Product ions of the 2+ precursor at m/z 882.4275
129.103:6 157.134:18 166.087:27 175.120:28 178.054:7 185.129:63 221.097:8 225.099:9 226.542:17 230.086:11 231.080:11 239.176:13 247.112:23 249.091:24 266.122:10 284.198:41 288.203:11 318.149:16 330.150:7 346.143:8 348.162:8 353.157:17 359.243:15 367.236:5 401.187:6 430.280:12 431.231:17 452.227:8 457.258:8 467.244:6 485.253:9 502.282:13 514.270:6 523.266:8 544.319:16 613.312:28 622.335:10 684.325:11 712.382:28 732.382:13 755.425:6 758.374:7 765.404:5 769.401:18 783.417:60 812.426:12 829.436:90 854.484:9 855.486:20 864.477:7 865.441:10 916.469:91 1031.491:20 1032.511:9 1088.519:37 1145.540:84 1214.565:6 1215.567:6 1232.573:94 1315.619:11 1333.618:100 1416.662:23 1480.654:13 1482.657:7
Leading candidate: IAVM(ox)TSGGDSPGMNAAIR (confidence 0.99)
Modified residues: oxidation on M4; Chemical formula: C71H122N22O26S2; Precursor mass error: +3.5 ppm; Share of listed intensity explained: 68%; Bond coverage: 15 of 17; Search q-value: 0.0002; Taxon: Fervidobacterium pennivorans; Neutral mass: 1762.840 Da; Stretches of unproven order: I1-A2, G12-M13
Peaks accounted for: 175.120 y1 | 288.203 y2 | 359.243 y3 | 430.280 y4 | 544.319 y5 | 732.382 y7 | 829.436 y8 | 916.469 y9 | 1031.491 y10 | 1088.519 y11 | 1145.540 y12 | 1232.573 y13 | 1333.618 y14 | 1480.654 y15 | 185.129 b2 | 284.198 b3 | 431.231 b4 | 1214.565 y13-H2O | 1315.619 y14-H2O | 1416.662 y15-CH4SO | 367.236 b4-CH4SO | 514.270 b5-H2O | 157.134 a2 | 221.097 int(M(ox)T-CO) | 231.080 int(M(ox)T-H2O) | 247.112 int(VM(ox)) | 249.091 int(M(ox)T) | 318.149 int(AVM(ox)) | 330.150 int(VM(ox)T-H2O) | 348.162 int(VM(ox)T) | 1215.567 y13-H2O isotope

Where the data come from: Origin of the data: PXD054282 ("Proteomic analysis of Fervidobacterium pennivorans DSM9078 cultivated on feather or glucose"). Biological source: Fervidobacterium pennivorans DSM 9078. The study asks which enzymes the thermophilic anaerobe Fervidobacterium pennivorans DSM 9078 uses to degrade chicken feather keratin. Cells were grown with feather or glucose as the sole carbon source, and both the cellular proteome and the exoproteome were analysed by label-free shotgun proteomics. Recorded for this sample: strain: DSM 9078; genome: CP003260. The digesting enzyme was trypsin. Source instrument: Orbitrap Exploris 480.